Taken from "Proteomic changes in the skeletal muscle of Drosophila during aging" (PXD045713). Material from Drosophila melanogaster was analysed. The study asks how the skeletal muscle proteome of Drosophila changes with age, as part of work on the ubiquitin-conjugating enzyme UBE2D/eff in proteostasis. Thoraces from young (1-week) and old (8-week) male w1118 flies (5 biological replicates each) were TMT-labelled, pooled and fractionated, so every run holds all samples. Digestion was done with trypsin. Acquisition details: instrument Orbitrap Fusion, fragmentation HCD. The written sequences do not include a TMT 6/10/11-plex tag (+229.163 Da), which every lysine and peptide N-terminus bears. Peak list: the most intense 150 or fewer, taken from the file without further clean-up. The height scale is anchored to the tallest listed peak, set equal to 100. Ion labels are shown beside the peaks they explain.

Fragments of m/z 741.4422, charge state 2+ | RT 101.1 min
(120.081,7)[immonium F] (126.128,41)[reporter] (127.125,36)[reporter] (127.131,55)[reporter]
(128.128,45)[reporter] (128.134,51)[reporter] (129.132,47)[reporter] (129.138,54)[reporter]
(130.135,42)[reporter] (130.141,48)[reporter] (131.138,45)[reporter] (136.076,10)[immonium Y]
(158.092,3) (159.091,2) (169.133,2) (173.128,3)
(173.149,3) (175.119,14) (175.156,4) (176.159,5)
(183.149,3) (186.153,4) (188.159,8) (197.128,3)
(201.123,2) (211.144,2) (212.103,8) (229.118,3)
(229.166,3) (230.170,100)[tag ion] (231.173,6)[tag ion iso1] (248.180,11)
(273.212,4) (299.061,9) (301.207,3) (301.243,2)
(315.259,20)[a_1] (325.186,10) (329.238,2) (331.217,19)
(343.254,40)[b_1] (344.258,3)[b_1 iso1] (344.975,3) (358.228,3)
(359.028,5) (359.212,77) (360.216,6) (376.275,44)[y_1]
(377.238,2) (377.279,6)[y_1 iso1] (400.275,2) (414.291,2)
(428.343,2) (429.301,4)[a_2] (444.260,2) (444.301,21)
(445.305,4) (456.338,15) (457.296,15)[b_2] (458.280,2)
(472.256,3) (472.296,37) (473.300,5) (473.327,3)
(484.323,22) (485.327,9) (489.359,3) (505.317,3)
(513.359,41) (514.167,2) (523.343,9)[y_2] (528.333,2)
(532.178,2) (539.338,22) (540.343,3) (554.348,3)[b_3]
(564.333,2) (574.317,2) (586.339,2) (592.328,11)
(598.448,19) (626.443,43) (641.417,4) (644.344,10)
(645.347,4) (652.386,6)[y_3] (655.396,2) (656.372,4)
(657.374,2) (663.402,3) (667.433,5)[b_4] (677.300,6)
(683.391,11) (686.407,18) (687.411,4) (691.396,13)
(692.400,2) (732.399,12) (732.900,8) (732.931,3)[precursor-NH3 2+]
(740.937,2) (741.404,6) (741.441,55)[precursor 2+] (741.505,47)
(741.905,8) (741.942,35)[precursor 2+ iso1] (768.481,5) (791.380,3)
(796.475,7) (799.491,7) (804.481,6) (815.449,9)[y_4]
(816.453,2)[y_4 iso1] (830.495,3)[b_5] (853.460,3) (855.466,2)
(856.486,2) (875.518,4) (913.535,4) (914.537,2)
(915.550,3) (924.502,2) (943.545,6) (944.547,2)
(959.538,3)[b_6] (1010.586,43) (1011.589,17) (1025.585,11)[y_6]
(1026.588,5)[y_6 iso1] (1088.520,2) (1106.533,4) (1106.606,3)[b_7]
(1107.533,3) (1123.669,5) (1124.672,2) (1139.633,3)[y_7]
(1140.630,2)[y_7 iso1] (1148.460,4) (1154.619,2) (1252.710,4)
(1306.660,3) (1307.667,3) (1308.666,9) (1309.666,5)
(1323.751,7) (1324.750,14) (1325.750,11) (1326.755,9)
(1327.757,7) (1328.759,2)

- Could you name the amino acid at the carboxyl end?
  The residue is lysine (K).

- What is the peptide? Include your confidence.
  LNPLYEFK - high

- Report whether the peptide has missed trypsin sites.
  It has none.